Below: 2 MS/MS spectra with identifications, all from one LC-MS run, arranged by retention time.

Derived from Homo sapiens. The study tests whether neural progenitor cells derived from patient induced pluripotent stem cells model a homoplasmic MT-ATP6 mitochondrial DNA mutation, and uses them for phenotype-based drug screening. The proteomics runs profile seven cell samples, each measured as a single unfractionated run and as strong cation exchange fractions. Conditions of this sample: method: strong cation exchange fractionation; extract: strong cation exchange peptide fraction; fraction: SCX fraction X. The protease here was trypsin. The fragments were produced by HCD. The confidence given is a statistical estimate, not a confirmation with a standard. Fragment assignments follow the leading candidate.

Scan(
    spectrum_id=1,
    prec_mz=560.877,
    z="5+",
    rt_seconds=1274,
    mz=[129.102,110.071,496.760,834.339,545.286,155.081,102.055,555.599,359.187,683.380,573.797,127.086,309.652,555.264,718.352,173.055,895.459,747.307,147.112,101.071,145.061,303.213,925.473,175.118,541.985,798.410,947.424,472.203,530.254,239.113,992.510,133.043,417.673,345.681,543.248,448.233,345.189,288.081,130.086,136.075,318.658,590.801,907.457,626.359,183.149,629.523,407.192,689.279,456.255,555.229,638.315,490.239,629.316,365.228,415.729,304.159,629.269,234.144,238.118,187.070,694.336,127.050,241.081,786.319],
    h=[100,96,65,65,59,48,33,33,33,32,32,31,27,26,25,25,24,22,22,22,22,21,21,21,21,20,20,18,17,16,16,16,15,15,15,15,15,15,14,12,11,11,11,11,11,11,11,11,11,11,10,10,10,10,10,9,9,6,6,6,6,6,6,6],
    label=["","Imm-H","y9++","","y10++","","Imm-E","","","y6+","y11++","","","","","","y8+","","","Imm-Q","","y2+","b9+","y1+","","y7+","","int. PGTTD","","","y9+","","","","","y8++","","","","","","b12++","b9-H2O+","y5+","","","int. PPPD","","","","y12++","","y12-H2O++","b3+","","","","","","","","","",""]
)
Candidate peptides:
* KHVTTAEGTPGTTDQEGPPPDGPPEKR selected as M+1 - 90%
Monoisotopic mass: 2798.3471 Da
Species: Homo sapiens
Residues whose order the peaks leave open: K1-V3, T4-T9, P10-T12, T13-Q15, P23-E25

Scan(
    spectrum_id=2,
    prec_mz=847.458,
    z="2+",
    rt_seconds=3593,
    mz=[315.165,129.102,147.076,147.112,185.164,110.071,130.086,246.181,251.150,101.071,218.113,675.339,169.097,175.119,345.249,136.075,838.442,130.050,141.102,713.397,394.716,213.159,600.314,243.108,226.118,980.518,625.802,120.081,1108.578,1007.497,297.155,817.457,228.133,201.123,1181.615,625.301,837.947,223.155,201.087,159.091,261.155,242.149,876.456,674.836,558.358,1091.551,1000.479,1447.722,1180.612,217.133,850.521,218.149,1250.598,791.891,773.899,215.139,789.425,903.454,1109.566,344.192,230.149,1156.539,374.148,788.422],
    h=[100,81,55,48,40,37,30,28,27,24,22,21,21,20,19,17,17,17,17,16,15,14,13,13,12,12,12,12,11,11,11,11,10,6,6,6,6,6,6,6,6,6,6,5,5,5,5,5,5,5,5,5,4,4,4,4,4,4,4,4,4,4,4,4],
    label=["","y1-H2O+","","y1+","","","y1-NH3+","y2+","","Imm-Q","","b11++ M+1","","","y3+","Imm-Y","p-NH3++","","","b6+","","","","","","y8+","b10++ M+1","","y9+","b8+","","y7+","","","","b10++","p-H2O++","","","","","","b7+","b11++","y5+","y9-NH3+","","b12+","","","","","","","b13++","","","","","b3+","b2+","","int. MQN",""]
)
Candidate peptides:
* KTNQLQYMQNVVVK selected as M+1 - 90%
Monoisotopic mass: 1691.9029 Da
Species: Homo sapiens
Residues whose order the peaks leave open: K1-T2, Q4-L5